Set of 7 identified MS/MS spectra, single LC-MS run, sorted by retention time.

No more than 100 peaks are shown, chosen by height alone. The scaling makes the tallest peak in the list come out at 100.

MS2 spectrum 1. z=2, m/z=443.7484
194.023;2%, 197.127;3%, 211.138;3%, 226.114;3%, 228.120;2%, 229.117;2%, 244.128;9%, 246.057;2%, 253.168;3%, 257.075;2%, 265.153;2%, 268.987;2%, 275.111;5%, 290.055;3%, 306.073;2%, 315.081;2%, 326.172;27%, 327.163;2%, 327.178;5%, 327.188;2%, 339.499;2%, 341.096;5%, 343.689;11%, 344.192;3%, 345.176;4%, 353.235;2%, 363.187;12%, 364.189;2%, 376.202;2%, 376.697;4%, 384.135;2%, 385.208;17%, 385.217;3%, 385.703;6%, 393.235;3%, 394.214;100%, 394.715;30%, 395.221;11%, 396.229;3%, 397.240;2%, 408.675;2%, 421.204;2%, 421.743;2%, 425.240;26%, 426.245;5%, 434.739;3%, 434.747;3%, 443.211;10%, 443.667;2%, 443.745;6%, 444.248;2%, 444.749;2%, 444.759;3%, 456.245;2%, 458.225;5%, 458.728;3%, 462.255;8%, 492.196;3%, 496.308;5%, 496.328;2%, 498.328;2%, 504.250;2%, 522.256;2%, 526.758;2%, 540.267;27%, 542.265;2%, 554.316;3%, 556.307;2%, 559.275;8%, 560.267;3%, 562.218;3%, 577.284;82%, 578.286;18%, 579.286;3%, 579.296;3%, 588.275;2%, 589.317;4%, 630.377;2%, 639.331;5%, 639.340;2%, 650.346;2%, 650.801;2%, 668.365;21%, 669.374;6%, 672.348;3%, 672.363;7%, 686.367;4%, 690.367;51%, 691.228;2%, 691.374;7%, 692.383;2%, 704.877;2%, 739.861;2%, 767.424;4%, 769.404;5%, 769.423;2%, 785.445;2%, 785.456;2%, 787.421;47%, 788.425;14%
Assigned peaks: 197.127 = b2, 229.117 = int ID, 244.128 = int DK, 326.172 = int PID, 327.178 = int PID isotope, 345.176 = y3-H2O, 363.187 = y3, 364.189 = y3 isotope, 385.208 = y7-H2O++, 385.703 = y7-NH3++, 394.214 = y7++, 394.715 = y7++ isotope, 395.221 = y7++ 2nd isotope, 425.240 = b4, 426.245 = b4 isotope, 434.739 = p-H2O++, 443.211 = int IDVD, 443.745 = p++, 444.248 = p++ isotope, 444.749 = p++ 2nd isotope, 458.225 = int DVDK, 462.255 = y4, 540.267 = int PIDVD, 559.275 = y5-H2O, 577.284 = y5, 578.286 = y5 isotope, 579.286 = y5 2nd isotope, 639.331 = b6, 668.365 = int PIDVDK, 669.374 = int PIDVDK isotope, 672.363 = y6-H2O, 690.367 = y6, 691.374 = y6 isotope, 692.383 = y6 2nd isotope, 767.424 = b7, 769.404 = y7-H2O, 787.421 = y7, 788.425 = y7 isotope
Possible sequences:
* VPIDVDKT (confidence 99%)
PTMs: none; Theoretical neutral mass: 885.4807 Da; Share of listed intensity explained: 78%; Measured neutral mass: 885.482 Da

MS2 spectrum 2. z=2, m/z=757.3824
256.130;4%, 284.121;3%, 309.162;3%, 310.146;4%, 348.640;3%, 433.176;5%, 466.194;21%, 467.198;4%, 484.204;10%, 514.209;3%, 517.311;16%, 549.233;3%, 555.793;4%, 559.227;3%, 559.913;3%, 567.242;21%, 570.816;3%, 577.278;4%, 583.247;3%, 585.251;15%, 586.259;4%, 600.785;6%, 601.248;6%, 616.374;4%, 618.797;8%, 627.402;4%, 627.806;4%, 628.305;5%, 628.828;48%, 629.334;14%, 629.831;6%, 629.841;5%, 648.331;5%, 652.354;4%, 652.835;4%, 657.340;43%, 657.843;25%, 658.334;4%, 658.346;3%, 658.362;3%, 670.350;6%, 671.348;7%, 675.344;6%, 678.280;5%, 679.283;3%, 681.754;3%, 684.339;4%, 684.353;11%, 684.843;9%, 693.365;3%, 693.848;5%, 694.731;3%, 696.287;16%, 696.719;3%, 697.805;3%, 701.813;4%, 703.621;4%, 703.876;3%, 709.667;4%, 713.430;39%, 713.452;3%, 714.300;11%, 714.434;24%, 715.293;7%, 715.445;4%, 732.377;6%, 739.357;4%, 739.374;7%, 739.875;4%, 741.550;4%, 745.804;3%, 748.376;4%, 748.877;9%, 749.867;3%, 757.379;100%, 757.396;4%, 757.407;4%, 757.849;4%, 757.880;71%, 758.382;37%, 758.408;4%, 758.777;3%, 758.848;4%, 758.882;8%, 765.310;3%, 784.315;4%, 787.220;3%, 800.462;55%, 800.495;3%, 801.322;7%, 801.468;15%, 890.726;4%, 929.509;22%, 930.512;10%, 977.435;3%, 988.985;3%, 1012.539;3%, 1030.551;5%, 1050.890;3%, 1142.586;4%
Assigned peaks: 466.194 = b5-H2O, 467.198 = b5-H2O isotope, 484.204 = b5, 517.311 = y4, 567.242 = b6-H2O, 577.278 = b11++, 585.251 = b6, 586.259 = b6 isotope, 616.374 = y5, 618.797 = b12-H2O++, 627.806 = b12++, 628.305 = b12++ isotope, 628.828 = y11++, 629.334 = y11++ isotope, 629.831 = y11++ 2nd isotope, 629.841 = y11++ 2nd isotope, 648.331 = y12-H2O++, 657.340 = y12++, 657.843 = y12++ isotope, 658.346 = y12++ 2nd isotope, 675.344 = b13-H2O++, 684.339 = b13++, 696.287 = b7-H2O, 713.430 = y6, 714.300 = b7, 714.434 = y6 isotope, 748.376 = p-H2O++, 748.877 = p-NH3++, 757.379 = p++, 800.462 = y7, 801.322 = b8, 801.468 = y7 isotope, 929.509 = y8, 930.512 = y8 isotope, 1012.539 = y9-H2O, 1030.551 = y9, 1142.586 = y10-NH3
Possible sequences:
* EAGPETESPVRTLQ (confidence 99%)
PTMs: none; Theoretical neutral mass: 1512.7420 Da; Share of listed intensity explained: 62%; Measured neutral mass: 1512.750 Da

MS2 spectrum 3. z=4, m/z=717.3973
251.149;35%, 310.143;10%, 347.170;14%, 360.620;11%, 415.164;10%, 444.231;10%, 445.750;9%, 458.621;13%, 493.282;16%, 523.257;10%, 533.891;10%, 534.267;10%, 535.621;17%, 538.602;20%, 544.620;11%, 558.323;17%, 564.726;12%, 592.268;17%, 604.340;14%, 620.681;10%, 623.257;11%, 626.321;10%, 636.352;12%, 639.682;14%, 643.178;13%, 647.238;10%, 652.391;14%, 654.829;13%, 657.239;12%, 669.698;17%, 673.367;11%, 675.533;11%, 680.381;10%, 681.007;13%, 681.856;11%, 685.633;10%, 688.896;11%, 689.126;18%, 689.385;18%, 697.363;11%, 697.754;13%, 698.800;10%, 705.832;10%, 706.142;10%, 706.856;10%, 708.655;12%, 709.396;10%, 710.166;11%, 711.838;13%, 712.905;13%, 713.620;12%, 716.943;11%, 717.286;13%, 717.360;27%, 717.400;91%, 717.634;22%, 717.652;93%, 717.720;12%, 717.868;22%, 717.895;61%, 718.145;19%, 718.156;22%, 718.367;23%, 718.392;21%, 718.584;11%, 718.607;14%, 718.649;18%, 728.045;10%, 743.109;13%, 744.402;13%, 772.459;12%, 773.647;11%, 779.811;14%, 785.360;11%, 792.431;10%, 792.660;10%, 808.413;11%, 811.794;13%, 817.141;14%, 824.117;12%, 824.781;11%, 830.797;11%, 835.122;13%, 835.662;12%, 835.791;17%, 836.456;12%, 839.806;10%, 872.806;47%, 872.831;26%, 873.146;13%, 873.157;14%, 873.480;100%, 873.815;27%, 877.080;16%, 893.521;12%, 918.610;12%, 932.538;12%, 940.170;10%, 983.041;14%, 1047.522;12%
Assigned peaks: 251.149 = b2, 445.750 = y7++, 535.621 = b14+++, 558.323 = y9++, 652.391 = y5, 680.381 = y11++, 689.126 = y23++++, 835.122 = y21+++, 872.806 = y22+++, 873.146 = y22+++ isotope
Possible sequences:
* LHLEVFSPRNEGKPFPKHTHLVRQ (confidence 90%)
PTMs: none; Theoretical neutral mass: 2865.5514 Da; Share of listed intensity explained: 11%; Measured neutral mass: 2865.560 Da

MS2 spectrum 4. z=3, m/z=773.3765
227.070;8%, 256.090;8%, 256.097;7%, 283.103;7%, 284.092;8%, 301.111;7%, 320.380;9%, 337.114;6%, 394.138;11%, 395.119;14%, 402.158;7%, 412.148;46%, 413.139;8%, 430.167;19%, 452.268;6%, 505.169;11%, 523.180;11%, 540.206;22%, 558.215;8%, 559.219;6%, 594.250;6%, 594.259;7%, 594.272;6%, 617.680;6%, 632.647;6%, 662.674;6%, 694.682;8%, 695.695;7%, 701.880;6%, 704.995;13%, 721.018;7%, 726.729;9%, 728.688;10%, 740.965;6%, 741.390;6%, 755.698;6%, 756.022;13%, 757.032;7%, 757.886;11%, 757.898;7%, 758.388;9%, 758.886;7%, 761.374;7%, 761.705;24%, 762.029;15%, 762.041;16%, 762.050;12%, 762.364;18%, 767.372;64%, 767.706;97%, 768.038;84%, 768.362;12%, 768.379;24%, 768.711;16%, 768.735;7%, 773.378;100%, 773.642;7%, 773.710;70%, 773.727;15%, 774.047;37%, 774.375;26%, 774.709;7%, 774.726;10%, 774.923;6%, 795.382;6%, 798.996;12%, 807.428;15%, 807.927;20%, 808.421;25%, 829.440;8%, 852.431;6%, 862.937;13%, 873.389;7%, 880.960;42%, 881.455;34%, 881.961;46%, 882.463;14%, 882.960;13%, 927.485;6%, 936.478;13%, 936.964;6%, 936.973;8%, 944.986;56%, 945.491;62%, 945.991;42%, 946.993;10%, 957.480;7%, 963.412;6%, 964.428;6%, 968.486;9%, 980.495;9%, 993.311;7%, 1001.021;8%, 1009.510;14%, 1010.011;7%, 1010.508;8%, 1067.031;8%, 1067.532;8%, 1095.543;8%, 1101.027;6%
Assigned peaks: 283.103 = b3-H2O, 284.092 = b3-NH3, 301.111 = b3, 412.148 = b4-H2O, 540.206 = b5-H2O, 558.215 = b5, 559.219 = b5 isotope, 594.250 = y5, 594.272 = b11-H2O++, 757.886 = y13++, 758.388 = y13++ isotope, 758.886 = y13++ 2nd isotope, 767.372 = p-H2O+++, 767.706 = p-H2O+++ isotope, 768.038 = p-H2O+++ 2nd isotope, 768.379 = p-H2O+++ 3rd isotope, 773.378 = p+++, 773.710 = p+++ isotope, 774.047 = p+++ 2nd isotope, 774.375 = p+++ 3rd isotope, 807.428 = y14++, 807.927 = y14++ isotope, 862.937 = b15++, 880.960 = y15++, 881.455 = y15++ isotope, 881.961 = y15++ 2nd isotope, 882.463 = y15++ 3rd isotope, 936.478 = y16-NH3++, 936.973 = y16-NH3++ isotope, 944.986 = y16++, 945.491 = y16++ isotope, 945.991 = y16++ 2nd isotope, 968.486 = b17++, 1009.510 = y17++, 1010.011 = y17++ isotope, 1010.508 = y17++ 2nd isotope
Possible sequences:
* EGNEQFVDSAKIIRHPNYNS (confidence 90%)
PTMs: none; Theoretical neutral mass: 2317.1087 Da; Share of listed intensity explained: 64%; Measured neutral mass: 2317.108 Da

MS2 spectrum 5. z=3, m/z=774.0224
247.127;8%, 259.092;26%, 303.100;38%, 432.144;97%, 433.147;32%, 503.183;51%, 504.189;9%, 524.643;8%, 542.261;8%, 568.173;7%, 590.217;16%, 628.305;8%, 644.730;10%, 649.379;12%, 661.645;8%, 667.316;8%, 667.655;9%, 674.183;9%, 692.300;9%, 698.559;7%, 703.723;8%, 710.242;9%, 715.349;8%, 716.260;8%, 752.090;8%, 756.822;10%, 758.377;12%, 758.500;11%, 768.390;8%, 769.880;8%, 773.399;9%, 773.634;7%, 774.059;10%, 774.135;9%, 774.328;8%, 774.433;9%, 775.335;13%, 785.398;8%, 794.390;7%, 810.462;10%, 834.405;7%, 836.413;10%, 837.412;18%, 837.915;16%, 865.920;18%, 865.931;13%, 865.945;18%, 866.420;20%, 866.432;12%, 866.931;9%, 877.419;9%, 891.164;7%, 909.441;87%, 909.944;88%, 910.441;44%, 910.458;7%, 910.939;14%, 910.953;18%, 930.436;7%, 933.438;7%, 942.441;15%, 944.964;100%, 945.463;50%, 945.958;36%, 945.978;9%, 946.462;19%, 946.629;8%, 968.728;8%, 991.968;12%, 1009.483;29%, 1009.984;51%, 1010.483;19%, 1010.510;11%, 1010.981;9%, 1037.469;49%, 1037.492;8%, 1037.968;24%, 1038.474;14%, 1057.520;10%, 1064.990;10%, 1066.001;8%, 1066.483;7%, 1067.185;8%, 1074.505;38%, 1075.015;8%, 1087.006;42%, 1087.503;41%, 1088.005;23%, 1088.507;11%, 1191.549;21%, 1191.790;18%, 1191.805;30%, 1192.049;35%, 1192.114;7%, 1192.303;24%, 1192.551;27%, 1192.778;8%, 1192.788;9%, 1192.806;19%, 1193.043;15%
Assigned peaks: 247.127 = y2, 259.092 = int EE, 303.100 = b2, 432.144 = b3, 433.147 = b3 isotope, 503.183 = b4, 504.189 = b4 isotope, 590.217 = b5, 716.260 = b7-H2O, 758.377 = y13++, 785.398 = y14-NH3++, 837.412 = y15++, 837.915 = y15++ isotope, 865.920 = y16++, 866.420 = y16++ isotope, 909.441 = y17++, 909.944 = y17++ isotope, 910.441 = y17++ 2nd isotope, 910.939 = y17++ 3rd isotope, 944.964 = y18++, 945.463 = y18++ isotope, 945.958 = y18++ 2nd isotope, 946.462 = y18++ 3rd isotope, 1009.483 = y19++, 1009.984 = y19++ isotope, 1010.483 = y19++ 2nd isotope, 1010.981 = y19++ 3rd isotope, 1037.469 = b19++, 1037.968 = b19++ isotope, 1038.474 = b19++ 2nd isotope, 1064.990 = y20-H2O++, 1087.006 = b20++, 1087.503 = b20++ isotope, 1088.005 = b20++ 2nd isotope, 1088.507 = b20++ 3rd isotope
Possible sequences:
* (+42.01)-MEEASGSAGNDRVRNLQSEVE (confidence 90%)
PTMs: acetylation on the N-terminus; Theoretical neutral mass: 2319.0397 Da; Share of listed intensity explained: 60%; Measured neutral mass: 2319.045 Da

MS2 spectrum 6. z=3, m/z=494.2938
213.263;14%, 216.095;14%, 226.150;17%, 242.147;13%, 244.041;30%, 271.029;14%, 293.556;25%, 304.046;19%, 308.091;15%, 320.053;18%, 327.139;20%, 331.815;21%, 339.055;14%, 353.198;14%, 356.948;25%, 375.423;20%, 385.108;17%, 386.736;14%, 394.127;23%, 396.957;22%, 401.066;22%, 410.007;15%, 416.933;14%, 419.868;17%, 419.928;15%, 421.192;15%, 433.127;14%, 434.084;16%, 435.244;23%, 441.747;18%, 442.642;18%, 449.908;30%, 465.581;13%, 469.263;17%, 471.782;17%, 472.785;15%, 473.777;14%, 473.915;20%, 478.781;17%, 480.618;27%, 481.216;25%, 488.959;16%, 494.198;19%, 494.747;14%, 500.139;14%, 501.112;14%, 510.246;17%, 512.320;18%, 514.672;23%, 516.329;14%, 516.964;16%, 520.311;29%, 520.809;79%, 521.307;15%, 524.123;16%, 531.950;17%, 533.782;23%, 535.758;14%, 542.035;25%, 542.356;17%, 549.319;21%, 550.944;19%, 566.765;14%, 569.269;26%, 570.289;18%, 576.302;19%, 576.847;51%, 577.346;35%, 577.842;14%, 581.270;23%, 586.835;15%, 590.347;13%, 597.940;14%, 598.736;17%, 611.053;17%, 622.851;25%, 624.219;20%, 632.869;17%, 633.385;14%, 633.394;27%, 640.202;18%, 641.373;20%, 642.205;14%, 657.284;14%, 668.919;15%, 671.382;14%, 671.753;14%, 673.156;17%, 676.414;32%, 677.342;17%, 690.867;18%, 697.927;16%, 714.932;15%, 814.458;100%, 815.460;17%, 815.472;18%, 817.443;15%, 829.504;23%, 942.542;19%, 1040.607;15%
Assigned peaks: 216.095 = b3, 471.782 = y8++, 520.311 = y9++, 576.847 = y10++, 577.346 = y10++ isotope, 590.347 = b11++, 633.394 = y11++, 668.919 = y12++, 814.458 = y7, 815.460 = y7 isotope, 942.542 = y8
Possible sequences:
* SGALLPKPQMRGLL (confidence 90%)
PTMs: none; Theoretical neutral mass: 1479.8596 Da; Share of listed intensity explained: 17%; Measured neutral mass: 1479.860 Da

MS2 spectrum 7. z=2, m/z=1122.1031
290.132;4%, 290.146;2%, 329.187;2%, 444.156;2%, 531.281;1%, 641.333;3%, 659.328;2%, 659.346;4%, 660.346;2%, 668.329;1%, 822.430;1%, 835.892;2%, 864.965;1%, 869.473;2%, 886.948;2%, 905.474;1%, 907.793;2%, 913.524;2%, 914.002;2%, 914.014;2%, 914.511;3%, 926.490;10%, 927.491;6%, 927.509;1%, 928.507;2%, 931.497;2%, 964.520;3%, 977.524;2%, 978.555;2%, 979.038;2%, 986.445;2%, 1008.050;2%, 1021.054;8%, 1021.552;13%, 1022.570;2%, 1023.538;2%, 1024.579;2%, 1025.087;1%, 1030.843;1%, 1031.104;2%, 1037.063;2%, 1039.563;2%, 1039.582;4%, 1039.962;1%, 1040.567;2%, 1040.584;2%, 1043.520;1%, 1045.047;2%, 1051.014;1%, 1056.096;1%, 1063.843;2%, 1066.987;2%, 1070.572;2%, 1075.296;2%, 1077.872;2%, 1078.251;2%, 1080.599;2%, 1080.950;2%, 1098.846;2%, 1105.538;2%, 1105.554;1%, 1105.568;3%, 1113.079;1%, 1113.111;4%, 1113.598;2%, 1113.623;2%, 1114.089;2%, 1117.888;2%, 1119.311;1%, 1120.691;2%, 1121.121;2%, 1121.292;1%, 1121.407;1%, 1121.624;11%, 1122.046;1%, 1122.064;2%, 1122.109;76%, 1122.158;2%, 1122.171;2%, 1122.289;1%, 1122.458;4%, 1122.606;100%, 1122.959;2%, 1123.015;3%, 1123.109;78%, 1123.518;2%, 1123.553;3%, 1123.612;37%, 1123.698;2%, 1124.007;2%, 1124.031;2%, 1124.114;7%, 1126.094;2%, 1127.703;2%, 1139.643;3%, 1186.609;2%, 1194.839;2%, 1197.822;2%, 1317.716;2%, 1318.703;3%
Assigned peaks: 290.132 = y3, 531.281 = y5, 641.333 = y6-H2O, 659.328 = y6, 659.346 = b12++, 869.473 = y8, 913.524 = b17++, 926.490 = y9, 927.491 = y9 isotope, 977.524 = b18++, 1021.054 = b19++, 1021.552 = y10-H2O, 1022.570 = y10-NH3, 1039.582 = y10, 1040.584 = y10 isotope, 1105.554 = b10, 1113.079 = p-H2O++, 1113.598 = p-NH3++, 1122.109 = p++, 1186.609 = b11-H2O, 1317.716 = b12
Possible sequences:
* VGSYQEKVDVVLGPIQLQSPS (confidence 99%)
PTMs: none; Theoretical neutral mass: 2242.1845 Da; Share of listed intensity explained: 28%; Measured neutral mass: 2242.192 Da

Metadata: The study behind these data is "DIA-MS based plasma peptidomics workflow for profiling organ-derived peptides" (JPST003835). Derived from Mus musculus. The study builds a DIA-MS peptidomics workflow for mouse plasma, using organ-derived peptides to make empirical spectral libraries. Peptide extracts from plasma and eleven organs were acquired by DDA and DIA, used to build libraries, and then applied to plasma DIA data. Sample details: material: pancreas; extract: endogenous peptide extract. Sample preparation did not include digestion with a protease. Spectrometer: timsTOF HT.